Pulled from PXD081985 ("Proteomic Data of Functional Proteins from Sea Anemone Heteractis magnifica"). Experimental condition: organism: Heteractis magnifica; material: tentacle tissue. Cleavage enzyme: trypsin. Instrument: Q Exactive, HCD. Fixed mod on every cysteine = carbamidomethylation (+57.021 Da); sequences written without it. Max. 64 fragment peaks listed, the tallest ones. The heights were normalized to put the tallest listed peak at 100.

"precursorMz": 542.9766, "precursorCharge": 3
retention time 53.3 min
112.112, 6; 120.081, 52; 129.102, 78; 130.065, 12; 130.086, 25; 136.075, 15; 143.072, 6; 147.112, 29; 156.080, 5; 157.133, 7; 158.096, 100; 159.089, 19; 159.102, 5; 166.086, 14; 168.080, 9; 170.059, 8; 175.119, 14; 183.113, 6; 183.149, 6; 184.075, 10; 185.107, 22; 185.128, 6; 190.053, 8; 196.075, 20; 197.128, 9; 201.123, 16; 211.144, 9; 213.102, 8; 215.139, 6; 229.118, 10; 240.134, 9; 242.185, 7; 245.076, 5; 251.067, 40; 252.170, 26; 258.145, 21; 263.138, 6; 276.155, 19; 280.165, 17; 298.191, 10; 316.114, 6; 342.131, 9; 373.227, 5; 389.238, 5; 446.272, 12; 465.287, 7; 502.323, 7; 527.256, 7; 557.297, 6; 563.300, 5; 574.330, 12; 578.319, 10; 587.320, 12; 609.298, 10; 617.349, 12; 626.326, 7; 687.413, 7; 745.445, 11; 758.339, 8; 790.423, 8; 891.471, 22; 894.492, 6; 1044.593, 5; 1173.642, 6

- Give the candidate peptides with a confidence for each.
  (+26)-WLKEDALKDLIEK
Probability correct: 85%
Lower-ranked matches: none found

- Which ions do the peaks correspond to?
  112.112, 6 [?]; 120.081, 52 [?]; 129.102, 78 [y1-H2O]; 130.065, 12 [?]; 130.086, 25 [y1-NH3]; 136.075, 15 [?]; 143.072, 6 [?]; 147.112, 29 [y1]; 156.080, 5 [?]; 157.133, 7 [?]; 158.096, 100 [?]; 159.089, 19 [imm(W)]; 159.102, 5 [?]; 166.086, 14 [?]; 168.080, 9 [?]; 170.059, 8 [?]; 175.119, 14 [?]; 183.113, 6 [?]; 183.149, 6 [?]; 184.075, 10 [?]; 185.107, 22 [a1]; 185.128, 6 [?]; 190.053, 8 [?]; 196.075, 20 [?]; 197.128, 9 [?]; 201.123, 16 [?]; 211.144, 9 [?]; 213.102, 8 [b1]; 215.139, 6 [?]; 229.118, 10 [?]; 240.134, 9 [?]; 242.185, 7 [?]; 245.076, 5 [?]; 251.067, 40 [?]; 252.170, 26 [?]; 258.145, 21 [y2-H2O]; 263.138, 6 [?]; 276.155, 19 [y2]; 280.165, 17 [?]; 298.191, 10 [a2]; 316.114, 6 [internal EDA]; 342.131, 9 [?]; 373.227, 5 [y6(2+)]; 389.238, 5 [y3]; 446.272, 12 [?]; 465.287, 7 [y8(2+)]; 502.323, 7 [y4]; 527.256, 7 [?]; 557.297, 6 [?]; 563.300, 5 [b9(2+)]; 574.330, 12 [?]; 578.319, 10 [y10-H2O(2+)]; 587.320, 12 [y10(2+)]; 609.298, 10 [?]; 617.349, 12 [y5]; 626.326, 7 [?]; 687.413, 7 [?]; 745.445, 11 [y6]; 758.339, 8 [?]; 790.423, 8 [?]; 891.471, 22 [?]; 894.492, 6 [?]; 1044.593, 5 [y9]; 1173.642, 6 [y10]

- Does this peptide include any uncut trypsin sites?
  No cut occurred after K3 and K8, so the count is 2.